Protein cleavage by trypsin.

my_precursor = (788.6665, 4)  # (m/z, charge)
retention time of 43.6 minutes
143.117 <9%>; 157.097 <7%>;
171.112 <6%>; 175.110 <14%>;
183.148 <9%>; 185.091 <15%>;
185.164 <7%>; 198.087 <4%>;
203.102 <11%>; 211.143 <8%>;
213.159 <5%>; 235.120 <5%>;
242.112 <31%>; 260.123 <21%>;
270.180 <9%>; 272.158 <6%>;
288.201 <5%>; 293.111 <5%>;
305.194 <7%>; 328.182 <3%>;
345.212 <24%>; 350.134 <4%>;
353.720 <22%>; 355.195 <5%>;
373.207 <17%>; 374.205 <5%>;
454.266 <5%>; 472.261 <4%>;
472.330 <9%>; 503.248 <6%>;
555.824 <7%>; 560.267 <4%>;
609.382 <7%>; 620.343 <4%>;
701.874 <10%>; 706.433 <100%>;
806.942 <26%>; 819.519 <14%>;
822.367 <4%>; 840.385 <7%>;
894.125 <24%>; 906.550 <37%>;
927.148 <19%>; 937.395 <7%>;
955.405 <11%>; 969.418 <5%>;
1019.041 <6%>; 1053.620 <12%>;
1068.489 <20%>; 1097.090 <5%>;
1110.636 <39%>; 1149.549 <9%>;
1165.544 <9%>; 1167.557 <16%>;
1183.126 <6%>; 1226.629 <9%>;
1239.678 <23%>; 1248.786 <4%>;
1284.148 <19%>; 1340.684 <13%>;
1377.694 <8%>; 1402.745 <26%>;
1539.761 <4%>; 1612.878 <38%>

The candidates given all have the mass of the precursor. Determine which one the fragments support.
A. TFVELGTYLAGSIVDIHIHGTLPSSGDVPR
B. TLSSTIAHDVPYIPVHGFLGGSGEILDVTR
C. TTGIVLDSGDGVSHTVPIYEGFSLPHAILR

(C)

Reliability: 0.95
Labelled peaks:
y2: 288.201
y5: 609.382
y5(2+): 305.194
y6: 706.433
y6(2+): 353.720
y7: 819.519
y8: 906.550
y9: 1053.620
y10: 1110.636
y10(2+): 555.824
y11: 1239.678
y11(2+): 620.343
y12: 1402.745
y12(2+): 701.874
y14: 1612.878
y14(2+): 806.942
y18(2+): 1019.041
y20(2+): 1097.090
y23(2+): 1226.629
y24(2+): 1284.148
y26(3+): 927.148
b2: 203.102
b3: 260.123
b4: 373.207
b16: 1539.761
b2-18: 185.091
b3-18: 242.112
b4-18: 355.195
b5-18: 454.266
a2: 175.110
a4: 345.212
int GI-28: 143.117
int GV: 157.097
int GI: 171.112
int PI-28: 183.148
int IV-28: 185.164
int PI: 211.143
int IV: 213.159
int PH: 235.120
int GIV: 270.180
int TGI: 272.158
int YE: 293.111
int YEG: 350.134
int PIY: 374.205
int PIYE: 503.248
int PIYEG: 560.267